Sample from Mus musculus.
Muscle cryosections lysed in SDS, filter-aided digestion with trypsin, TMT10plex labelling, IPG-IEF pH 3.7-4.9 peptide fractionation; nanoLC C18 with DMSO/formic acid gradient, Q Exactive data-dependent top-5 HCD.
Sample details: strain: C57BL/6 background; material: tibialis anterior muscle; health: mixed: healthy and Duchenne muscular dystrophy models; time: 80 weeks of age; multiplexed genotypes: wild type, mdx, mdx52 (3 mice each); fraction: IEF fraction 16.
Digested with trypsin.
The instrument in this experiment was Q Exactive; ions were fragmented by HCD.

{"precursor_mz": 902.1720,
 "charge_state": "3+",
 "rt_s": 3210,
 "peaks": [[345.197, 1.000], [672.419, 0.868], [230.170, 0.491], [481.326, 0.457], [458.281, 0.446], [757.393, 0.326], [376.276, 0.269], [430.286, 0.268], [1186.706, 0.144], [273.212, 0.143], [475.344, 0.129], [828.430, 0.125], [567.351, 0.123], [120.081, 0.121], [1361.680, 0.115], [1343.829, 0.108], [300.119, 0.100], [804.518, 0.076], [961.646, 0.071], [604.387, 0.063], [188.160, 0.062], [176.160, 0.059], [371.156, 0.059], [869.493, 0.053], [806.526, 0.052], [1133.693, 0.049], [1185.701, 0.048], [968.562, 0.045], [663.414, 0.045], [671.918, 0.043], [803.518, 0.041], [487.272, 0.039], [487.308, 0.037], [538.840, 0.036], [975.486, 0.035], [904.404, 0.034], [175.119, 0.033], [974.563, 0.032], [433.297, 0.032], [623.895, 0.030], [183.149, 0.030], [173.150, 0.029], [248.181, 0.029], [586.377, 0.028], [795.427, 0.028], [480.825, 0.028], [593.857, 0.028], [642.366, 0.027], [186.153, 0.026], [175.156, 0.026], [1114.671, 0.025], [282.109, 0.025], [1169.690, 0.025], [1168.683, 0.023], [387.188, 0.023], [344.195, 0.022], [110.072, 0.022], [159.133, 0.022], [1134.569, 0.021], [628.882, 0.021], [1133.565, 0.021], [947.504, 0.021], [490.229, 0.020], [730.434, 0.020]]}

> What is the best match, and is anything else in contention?
[TMT6plex]-DIPSDAFTGLDPLGDK[TMT6plex]EVK[TMT6plex]
Confidence: very strong, 99%

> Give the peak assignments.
{"imm F": 120.08, "intact tag": 230.17, "internal PSD-H2O": 282.11, "internal PSD": 300.12, "b1": 345.20, "internal PSDA": 371.16, "y1": 376.28, "internal TGLD": 387.19, "a2": 430.29, "b2": 458.28, "y2": 475.34, "y4(2+)": 481.33, "internal K[TMT6plex]E": 487.31, "y5(2+)": 538.84, "y6(2+)": 567.35, "y3-H2O": 586.38, "y3": 604.39, "y7(2+)": 623.90, "b4": 642.37, "y8-H2O(2+)": 663.41, "y8(2+)": 672.42, "b5": 757.39, "b6": 828.43, "internal PLGDK[TMT6plex]E": 869.49, "y4": 961.65, "y14(2+)": 974.56, "b9": 1133.57, "y6": 1133.69, "b9 isotope": 1134.57, "y8": 1343.83, "b11": 1361.68}